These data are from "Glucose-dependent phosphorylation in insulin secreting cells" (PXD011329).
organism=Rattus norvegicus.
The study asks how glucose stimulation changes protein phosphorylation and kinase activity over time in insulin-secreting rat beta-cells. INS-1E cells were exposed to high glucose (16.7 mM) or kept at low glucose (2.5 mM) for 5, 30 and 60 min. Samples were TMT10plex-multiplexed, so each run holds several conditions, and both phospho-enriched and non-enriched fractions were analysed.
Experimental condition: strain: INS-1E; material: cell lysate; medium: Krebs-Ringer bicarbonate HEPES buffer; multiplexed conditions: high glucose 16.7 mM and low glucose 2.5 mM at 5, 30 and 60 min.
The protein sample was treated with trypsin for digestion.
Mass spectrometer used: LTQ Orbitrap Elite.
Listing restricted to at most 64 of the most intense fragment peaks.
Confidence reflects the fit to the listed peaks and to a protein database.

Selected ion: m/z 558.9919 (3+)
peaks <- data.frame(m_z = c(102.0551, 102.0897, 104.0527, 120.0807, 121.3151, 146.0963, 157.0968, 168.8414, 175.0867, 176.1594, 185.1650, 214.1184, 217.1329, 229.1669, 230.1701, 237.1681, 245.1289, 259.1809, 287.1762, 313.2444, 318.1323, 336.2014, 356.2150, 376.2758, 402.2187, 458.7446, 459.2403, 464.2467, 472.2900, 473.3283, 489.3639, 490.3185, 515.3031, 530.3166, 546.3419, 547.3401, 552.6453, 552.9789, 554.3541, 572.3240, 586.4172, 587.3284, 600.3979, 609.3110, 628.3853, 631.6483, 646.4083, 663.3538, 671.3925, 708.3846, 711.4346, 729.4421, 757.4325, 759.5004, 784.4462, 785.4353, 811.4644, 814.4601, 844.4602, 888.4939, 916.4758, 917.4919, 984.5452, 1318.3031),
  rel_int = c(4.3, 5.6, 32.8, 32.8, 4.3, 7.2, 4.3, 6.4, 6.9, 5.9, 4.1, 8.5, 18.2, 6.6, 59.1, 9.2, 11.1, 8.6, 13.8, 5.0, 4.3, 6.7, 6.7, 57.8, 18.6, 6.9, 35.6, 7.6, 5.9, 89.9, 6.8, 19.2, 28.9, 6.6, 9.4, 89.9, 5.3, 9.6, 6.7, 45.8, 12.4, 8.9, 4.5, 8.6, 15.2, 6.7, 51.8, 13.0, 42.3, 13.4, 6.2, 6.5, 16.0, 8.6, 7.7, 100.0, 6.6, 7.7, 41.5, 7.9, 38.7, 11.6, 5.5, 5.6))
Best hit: (tmt)-NDIVNMLVGNK(tmt)
Confidence: 0.99
Mods: a TMT 6/10/11-plex tag on the N-terminus and a TMT 6/10/11-plex tag on K11
Molecular formula: C67[13C]8H129N17[15N]2O21S
Error: -0.1 ppm
Intensity explained: 51%
Observed mass: 1673.954 Da
Residues the ladder does not order: N1-D2
Interpreted peaks: b5 785.4353, y3 547.3401, intact tag 230.1701, y1 376.2758, y4 646.4083, b3 572.3240, b4 671.3925, b6 916.4758, b2 459.2403, imm. M 104.0527, y2 490.3185, int(VN) 214.1184, y3-NH3 530.3166, int(VG) 157.0968